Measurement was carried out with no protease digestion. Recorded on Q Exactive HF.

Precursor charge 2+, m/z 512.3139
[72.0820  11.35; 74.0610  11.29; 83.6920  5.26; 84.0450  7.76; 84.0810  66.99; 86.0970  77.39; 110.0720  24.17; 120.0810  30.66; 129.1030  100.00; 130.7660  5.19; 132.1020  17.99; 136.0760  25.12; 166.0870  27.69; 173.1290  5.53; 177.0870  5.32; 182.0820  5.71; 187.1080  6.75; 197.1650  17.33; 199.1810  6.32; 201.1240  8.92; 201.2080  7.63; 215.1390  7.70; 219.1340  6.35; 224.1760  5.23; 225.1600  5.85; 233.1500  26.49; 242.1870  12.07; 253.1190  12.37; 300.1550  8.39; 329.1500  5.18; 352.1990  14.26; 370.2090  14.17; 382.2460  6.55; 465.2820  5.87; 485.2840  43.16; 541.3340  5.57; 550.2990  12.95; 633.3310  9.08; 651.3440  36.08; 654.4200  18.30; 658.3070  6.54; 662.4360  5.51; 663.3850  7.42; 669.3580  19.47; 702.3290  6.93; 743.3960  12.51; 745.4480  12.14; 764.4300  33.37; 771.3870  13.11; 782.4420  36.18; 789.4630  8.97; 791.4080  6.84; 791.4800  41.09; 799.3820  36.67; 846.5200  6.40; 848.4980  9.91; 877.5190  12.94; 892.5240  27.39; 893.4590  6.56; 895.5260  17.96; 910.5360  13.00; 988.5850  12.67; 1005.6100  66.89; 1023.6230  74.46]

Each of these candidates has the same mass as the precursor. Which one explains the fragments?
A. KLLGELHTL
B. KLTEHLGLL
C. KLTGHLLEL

Answer: A
Matched b and y ions stand at 11 for A, 5 for B and 6 for C.

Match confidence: 0.99
Fragment ions:
ion	m/z
Imm-T	74.0610
Imm-E-H2O	84.0450
Imm-K-NH3	84.0810
Imm-L/I	86.0970
Imm-H	110.0720
y1	132.1020
y2-H2O	215.1390
b2-H2O	224.1760
b2-NH3	225.1600
y2	233.1500
b2	242.1870
int LGE	300.1550
y3-H2O	352.1990
y3	370.2090
y4-H2O	465.2820
b5	541.3340
y6-H2O	651.3440
b6	654.4200
y6	669.3580
y7-H2O	764.4300
y7	782.4420
b7	791.4800
y8-H2O	877.5190
b8	892.5240
y8	895.5260
parent	1023.6230